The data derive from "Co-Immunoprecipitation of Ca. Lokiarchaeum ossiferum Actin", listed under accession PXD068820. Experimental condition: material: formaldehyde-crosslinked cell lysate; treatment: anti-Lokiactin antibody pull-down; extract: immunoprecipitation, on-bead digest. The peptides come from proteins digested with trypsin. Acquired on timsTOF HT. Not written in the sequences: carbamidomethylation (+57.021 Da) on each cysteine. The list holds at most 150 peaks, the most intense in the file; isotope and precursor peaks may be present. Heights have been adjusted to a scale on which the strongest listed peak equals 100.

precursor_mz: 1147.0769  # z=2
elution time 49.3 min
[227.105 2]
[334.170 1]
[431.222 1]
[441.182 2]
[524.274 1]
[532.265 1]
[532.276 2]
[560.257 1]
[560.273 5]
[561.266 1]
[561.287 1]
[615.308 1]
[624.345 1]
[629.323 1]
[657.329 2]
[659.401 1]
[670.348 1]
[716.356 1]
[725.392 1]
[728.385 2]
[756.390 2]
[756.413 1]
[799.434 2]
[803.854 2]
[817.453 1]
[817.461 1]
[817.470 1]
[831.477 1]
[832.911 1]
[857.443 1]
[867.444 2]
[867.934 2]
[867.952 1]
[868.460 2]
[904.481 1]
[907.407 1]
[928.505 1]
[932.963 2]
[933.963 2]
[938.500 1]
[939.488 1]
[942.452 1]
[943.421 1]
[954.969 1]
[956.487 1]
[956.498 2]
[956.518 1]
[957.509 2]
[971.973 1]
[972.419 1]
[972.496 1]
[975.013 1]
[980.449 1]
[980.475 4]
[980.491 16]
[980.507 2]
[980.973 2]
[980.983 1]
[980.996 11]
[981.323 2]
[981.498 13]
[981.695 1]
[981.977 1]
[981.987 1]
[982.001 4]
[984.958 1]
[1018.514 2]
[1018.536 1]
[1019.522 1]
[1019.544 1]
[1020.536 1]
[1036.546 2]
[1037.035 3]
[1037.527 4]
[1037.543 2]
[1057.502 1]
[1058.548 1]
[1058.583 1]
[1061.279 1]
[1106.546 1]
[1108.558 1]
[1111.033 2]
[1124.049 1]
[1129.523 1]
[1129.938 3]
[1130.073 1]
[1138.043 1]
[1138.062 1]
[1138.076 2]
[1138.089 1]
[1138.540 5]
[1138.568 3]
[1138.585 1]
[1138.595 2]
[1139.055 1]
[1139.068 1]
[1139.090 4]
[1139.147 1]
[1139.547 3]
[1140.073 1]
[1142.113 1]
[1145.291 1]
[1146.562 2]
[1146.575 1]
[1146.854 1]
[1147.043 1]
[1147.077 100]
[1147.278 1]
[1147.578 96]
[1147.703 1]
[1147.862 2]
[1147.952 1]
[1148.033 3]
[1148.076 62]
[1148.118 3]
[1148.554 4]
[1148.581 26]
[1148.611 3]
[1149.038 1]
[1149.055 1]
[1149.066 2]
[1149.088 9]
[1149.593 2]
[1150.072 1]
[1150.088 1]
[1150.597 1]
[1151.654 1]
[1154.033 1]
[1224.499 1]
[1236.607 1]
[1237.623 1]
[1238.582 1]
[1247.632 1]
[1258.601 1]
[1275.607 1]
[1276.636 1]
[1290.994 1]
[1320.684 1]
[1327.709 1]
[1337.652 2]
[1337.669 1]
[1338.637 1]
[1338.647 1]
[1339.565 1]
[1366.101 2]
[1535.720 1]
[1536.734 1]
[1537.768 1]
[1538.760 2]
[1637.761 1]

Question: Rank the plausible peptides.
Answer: GYLPEPVTVTW[+31.9898]NSGTLTNGVR [high, 90%]

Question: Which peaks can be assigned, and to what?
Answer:
b3: 334.170
b4: 431.222
PEPVT internal: 524.274
a5: 532.276
b5: 560.273
b6: 657.329
b7: 756.390
y8-H2O: 799.434
y8: 817.453
b8: 857.443
y16++: 867.444
y16++ 13C: 867.952
y16++ 13C2: 868.460
y9: 904.481
b9-H2O: 938.500
b9: 956.518
y18-NH3++: 971.973
y18++: 980.491
y10: 1018.536
y10 13C: 1019.544
y19++: 1037.035
y19++ 13C: 1037.527
y19++ 13C: 1037.543
precursor-H2O++: 1138.076
precursor-NH3++: 1138.568
precursor++: 1147.077
precursor++ 13C: 1147.578
y11: 1236.607
a11: 1247.632
b11: 1275.607
y12: 1337.652
y12 13C: 1338.647
y14: 1537.768